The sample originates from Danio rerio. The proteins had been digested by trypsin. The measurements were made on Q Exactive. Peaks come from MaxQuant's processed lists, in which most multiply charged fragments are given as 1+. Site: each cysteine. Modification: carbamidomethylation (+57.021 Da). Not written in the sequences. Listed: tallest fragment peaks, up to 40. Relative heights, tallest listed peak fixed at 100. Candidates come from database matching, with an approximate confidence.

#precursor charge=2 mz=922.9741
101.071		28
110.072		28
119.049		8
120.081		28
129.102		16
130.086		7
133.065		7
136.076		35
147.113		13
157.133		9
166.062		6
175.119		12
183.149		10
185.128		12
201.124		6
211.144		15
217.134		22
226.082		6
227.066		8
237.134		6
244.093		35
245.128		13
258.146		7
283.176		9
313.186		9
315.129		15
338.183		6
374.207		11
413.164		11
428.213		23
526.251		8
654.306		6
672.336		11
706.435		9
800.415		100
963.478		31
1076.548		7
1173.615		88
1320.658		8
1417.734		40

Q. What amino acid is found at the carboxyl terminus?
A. Lysine, symbol K.

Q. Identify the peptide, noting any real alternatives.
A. LAQDPFPLYPGEEIQK - very strong, 99%

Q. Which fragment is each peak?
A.
Q immonium: 101.071
F immonium: 120.081
y1-H2O: 129.102
y1-NH3: 130.086
Y immonium: 136.076
y1: 147.113
a2: 157.133
internal PL-CO: 183.149
b2: 185.128
internal PL: 211.144
internal PF-CO: 217.134
internal QD: 244.093
internal PF: 245.128
y2-NH3: 258.146
b3: 313.186
internal AQD: 315.129
internal PLY: 374.207
internal PGEE: 413.164
b4: 428.213
internal PGEEI: 526.251
internal PGEEIQ: 654.306
b6: 672.336
y7: 800.415
y8: 963.478
y10: 1173.615
y12: 1417.734

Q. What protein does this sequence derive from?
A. Major vault protein (mvp, Q6P3L0), residues 96 to 111.